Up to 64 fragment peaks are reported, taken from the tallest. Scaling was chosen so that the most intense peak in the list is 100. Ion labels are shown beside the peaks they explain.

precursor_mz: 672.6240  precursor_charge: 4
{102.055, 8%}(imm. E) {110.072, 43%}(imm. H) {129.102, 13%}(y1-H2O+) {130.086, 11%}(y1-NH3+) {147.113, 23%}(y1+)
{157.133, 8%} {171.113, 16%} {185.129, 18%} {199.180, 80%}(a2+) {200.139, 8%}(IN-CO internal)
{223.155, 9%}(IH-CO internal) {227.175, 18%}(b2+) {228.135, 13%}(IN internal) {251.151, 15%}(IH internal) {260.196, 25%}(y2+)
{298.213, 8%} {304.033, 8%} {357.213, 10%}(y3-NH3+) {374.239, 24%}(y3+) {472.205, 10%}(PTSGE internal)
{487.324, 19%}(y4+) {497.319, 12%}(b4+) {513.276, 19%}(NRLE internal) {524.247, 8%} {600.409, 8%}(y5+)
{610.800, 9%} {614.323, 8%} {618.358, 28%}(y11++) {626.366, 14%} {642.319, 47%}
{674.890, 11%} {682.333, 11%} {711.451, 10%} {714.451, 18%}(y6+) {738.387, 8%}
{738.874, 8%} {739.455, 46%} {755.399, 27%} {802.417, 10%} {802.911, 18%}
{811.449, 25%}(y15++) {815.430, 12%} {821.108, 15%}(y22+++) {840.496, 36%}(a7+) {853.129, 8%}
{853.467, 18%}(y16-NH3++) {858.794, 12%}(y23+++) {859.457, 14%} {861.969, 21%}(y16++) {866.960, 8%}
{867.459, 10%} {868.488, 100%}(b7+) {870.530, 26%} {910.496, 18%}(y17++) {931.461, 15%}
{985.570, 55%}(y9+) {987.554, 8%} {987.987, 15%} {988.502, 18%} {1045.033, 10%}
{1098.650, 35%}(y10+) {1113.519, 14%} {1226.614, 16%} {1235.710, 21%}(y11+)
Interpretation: IINRLEEPTSGEIHIDGVNLLNLK, probability 0.99
Molecular formula: C118H199N33O38
Error: +0.6 ppm
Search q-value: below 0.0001
Protein: Cell division ATP-binding protein FtsE (metN, A0AAI8QI11)
Position in protein: 47-70
Species: Helicobacter cinaedi
Residues whose order the peaks leave open: N3-R4, L5-E7, S10-I13, D16-V18

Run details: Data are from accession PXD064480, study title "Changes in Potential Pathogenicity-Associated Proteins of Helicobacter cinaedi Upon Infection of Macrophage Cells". organism=Helicobacter cinaedi CCUG 18818 = ATCC BAA-847. Experimental condition: strain: ATCC BAA-847. The peptides come from proteins digested with trypsin. Acquisition was done on Q Exactive HF.